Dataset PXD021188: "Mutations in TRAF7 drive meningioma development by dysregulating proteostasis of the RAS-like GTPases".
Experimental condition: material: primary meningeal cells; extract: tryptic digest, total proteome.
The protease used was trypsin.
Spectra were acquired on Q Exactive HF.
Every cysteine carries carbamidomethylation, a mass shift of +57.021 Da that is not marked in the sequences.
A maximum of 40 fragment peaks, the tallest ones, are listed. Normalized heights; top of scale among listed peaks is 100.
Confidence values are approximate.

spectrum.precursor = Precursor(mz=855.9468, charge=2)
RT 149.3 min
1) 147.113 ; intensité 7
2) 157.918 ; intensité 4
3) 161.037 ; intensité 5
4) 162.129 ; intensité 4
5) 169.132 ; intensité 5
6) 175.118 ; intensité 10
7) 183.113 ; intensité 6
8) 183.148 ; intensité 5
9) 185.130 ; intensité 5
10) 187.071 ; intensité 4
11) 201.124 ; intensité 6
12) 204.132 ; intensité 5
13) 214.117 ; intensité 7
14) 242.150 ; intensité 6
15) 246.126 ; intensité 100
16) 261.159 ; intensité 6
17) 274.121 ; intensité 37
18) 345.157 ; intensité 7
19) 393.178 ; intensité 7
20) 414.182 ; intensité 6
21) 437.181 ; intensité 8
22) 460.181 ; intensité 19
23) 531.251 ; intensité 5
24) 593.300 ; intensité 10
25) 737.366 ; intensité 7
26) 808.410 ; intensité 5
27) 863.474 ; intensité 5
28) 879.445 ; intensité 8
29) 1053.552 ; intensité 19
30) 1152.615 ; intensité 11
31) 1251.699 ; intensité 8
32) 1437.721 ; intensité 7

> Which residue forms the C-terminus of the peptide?
K = lysine.

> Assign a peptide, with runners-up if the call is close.
CIADVVSLFITVMDK
Match confidence: 0.99

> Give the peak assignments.
147.113 is y1, 183.113 is int. SL-H2O, 187.071 is int. AD, 201.124 is int. SL, 246.126 is a2, 261.159 is int. LF, 274.121 is b2, 345.157 is b3, 393.178 is y3, 460.181 is b4, 593.300 is y5, 1053.552 is y9, 1152.615 is y10, 1251.699 is y11